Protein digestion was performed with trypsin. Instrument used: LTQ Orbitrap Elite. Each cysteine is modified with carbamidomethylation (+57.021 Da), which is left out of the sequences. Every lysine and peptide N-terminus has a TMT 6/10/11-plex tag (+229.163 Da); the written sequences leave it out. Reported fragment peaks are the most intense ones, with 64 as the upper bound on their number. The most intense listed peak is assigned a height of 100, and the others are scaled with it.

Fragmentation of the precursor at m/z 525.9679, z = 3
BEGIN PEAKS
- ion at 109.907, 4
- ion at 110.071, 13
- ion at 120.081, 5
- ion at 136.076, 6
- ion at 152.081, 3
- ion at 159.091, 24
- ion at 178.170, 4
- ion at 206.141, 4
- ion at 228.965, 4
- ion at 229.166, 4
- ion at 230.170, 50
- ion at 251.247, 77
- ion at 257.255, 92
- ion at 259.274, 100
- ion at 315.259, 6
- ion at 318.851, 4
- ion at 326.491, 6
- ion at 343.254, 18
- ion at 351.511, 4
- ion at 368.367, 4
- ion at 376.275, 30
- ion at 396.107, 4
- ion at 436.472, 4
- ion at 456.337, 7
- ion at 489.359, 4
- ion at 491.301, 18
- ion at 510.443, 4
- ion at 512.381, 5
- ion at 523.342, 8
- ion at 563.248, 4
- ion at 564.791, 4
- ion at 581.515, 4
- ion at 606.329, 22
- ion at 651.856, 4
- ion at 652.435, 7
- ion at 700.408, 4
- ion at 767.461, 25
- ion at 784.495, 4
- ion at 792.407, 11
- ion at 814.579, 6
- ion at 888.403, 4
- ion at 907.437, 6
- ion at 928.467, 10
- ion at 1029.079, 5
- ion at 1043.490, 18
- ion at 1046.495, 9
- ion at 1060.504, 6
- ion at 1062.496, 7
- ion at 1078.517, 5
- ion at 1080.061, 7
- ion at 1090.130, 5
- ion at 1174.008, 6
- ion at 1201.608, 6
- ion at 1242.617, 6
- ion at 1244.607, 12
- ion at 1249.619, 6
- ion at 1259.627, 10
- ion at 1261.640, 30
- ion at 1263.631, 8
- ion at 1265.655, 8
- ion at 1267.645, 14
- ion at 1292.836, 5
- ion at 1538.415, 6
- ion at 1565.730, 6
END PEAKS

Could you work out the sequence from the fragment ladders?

The 3+ precursor ion, m/z 525.9679, has neutral mass 1574.882 Da.

y ladder (C-terminus first), start = water + proton (19.018):
y1 376.275: +357.257 = K(+229.16)
y2 491.301: +115.026 = D
y3 606.329: +115.028 = D
y4 792.407: +186.078 = W
y5 907.437: +115.030 = D
Between the last y ion and the whole peptide (MH+): 668.45 = a gap that this step does not resolve

b series, reading in from the N-terminus, initial value a proton (1.007):
b1 343.254: +342.247 = L/I with the terminal +229.16
b2 456.337: +113.083 = L/I

Between the cleavages of b 456.337 and y 907.437, by the precursor mass: 213.12 = a gap that fits G + R, or N + V (order open)

Partial sequence: LL[213.12]DWDDK. L stands for leucine or isoleucine, which have the same mass.

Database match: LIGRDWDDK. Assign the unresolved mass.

213.12: GR, 213.123 by calculation
Total: 1574.882 Da calculated, 1574.882 Da from the precursor.

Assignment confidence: secure
Peak annotations:
imm W	159.091
intact tag	230.170
a1+	315.259
b1+	343.254
y1+	376.275
b2+	456.337
y2+	491.301
y3+	606.329
b4-NH3+	652.435
b5-NH3+	767.461
y4+	792.407
y5+	907.437